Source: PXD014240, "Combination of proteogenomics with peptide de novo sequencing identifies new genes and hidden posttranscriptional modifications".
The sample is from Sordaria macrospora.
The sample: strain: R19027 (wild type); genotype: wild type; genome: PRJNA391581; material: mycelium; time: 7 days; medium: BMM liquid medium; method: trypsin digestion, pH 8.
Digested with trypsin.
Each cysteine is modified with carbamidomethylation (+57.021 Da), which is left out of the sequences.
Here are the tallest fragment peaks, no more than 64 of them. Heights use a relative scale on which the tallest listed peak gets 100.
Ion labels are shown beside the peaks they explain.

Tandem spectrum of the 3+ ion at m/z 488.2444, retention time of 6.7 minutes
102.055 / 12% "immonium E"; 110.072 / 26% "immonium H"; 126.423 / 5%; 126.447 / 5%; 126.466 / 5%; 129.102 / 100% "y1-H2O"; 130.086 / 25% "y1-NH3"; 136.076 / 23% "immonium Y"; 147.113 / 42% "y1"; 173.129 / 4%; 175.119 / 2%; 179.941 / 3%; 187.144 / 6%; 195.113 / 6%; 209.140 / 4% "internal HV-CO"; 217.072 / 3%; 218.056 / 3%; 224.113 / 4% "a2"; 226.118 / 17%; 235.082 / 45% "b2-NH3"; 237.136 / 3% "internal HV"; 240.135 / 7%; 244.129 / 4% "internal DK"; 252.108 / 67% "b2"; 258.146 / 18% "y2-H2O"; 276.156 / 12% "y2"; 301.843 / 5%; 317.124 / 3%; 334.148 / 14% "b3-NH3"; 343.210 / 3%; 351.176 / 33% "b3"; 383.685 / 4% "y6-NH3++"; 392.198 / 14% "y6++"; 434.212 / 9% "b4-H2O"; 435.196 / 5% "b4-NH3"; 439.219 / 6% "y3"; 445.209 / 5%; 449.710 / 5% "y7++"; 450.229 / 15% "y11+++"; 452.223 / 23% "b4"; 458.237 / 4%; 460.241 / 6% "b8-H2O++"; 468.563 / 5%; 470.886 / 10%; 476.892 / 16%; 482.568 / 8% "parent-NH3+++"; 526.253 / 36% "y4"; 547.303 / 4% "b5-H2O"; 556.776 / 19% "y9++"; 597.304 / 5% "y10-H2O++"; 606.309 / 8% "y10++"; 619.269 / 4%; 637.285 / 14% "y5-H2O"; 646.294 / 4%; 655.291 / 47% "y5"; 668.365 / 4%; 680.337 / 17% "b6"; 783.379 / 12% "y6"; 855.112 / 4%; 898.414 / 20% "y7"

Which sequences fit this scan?
1. NHVTLDKESYEK, confident, 99%